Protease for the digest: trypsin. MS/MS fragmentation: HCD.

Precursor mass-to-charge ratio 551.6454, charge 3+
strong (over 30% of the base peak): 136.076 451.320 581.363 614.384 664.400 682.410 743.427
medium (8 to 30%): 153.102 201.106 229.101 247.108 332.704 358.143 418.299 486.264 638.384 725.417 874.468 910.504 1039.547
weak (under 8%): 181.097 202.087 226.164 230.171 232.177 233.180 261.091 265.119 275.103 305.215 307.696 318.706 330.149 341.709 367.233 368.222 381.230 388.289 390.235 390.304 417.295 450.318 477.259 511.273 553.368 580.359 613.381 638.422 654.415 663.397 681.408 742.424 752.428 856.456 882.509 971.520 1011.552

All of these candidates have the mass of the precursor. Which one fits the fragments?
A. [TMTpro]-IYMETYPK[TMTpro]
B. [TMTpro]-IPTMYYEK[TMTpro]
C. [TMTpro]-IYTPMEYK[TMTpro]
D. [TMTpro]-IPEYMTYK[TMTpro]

Best fit: C

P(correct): 0.99
Fragment ions: immonium Y (136.076); internal-PM-CO (201.106); y1++ (226.164); internal-PM (229.101); internal-YT-H2O (247.108); internal-ME (261.091); internal-YT (265.119); cleaved tag (305.215); y2++ (307.696); internal-TPM (330.149); internal-PME (358.143); a1 (390.304); b1 (418.299); y1 (451.320); y5-H2O++ (477.259); y5++ (486.264); a2 (553.368); b2 (581.363); y2 (614.384); a3 (654.415); b3-H2O (664.400); b3 (682.410); y3-H2O (725.417); y3 (743.427); y4-H2O (856.456); y4 (874.468); a5 (882.509); b5 (910.504); y5 (971.520); a6 (1011.552); b6 (1039.547)